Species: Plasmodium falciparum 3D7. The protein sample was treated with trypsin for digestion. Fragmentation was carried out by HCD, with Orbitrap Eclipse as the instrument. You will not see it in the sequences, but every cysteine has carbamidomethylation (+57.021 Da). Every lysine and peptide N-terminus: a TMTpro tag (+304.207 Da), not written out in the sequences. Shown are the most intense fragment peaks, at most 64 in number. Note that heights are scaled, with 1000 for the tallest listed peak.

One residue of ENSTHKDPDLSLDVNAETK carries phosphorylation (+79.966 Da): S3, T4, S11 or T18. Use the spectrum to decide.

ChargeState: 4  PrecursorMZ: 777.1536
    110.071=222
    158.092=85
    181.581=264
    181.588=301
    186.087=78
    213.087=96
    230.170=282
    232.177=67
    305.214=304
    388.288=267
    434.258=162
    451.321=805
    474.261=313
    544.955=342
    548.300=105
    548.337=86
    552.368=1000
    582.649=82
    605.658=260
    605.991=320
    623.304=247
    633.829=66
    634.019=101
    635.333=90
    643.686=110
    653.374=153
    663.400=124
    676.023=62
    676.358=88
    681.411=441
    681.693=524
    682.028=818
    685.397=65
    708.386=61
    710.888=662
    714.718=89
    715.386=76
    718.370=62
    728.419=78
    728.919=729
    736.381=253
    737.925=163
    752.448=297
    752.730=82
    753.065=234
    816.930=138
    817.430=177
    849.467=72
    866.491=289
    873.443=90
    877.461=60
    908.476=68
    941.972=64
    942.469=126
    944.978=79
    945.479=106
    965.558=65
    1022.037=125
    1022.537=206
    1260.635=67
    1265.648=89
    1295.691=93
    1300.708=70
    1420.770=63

Localized to S11: ENSTHKDPDLS(+79.97)LDVNAETK. Localization to S11 is in line with b7³⁺ at 474.261, b9³⁺ at 544.955 and b7²⁺ at 710.888; localization to T4 is not. Localization to S11 is in line with y2 at 552.368, y3 at 681.411 and y4 at 752.448; localization to T18 is not. There is a fit between b7³⁺ at 474.261, b9³⁺ at 544.955 and b7²⁺ at 710.888 and S11, and none between b7³⁺ at 474.261, b9³⁺ at 544.955 and b7²⁺ at 710.888 and S3.

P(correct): 0.99
Assigned peaks:
110.071: imm H
158.092: internal-NA-CO
186.087: internal-NA
213.087: internal-DP
305.214: intact tag
434.258: b1
451.321: y1
474.261: b7³⁺
544.955: b9³⁺
548.300: b2
548.337: internal-KD
552.368: y2
582.649: b10³⁺
635.333: b3
653.374: b6²⁺
663.400: y3-H2O
681.411: y3
685.397: internal-HKD
708.386: a4
710.888: b7²⁺
718.370: b4-H2O
736.381: b4
752.448: y4
816.930: b9²⁺
817.430: b9²⁺ 13C
849.467: y5-NH3
866.491: y5
873.443: b5
965.558: y6
1022.037: b13-H3PO4²⁺
1022.537: b13-H3PO4²⁺ 13C
1420.770: b7